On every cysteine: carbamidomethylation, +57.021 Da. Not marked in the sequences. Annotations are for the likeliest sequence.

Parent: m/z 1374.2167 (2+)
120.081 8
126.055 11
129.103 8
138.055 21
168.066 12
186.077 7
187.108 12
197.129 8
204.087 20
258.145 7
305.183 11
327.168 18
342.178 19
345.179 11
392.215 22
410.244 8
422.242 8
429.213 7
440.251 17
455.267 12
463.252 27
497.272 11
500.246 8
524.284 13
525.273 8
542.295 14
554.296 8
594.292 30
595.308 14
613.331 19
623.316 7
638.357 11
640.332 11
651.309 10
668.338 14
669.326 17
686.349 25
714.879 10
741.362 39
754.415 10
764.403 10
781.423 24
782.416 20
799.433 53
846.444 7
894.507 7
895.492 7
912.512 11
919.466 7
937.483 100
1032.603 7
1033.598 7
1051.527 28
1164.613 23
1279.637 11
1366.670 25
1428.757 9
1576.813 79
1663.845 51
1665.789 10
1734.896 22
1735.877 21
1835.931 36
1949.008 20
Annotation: 120.081 immonium F, 129.103 y1-H2O, 187.108 b2, 197.129 internal PV, 258.145 b3, 305.183 y3, 327.168 b4-H2O, 342.178 internal LGGN, 345.179 b4, 392.215 y4, 440.251 b5-H2O, 463.252 y5, 497.272 b6-H2O, 554.296 b7-H2O, 594.292 y6, 640.332 internal PISDLN, 668.338 b8-H2O, 669.326 b8-NH3, 686.349 b8, 741.362 y7, 781.423 b9-H2O, 799.433 b9, 894.507 b10-H2O, 895.492 b10-NH3, 912.512 b10, 919.466 y9-H2O, 937.483 y9, 1051.527 y10, 1164.613 y11, 1279.637 y12, 1366.670 y13, 1576.813 y15, 1663.845 y16, 1835.931 y18, 1949.008 y19
Top hit: SVASLGGNIITASPISDLNPVFMASGTK - 99%
Mods: none; Molecular formula: C120H199N31O40S; Monoisotopic mass: 2746.4211 Da; Mass error: -0.8 ppm; Share of listed intensity explained: 70%; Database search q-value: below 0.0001

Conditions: The digestion used trypsin. Data were collected on Orbitrap Exploris 480.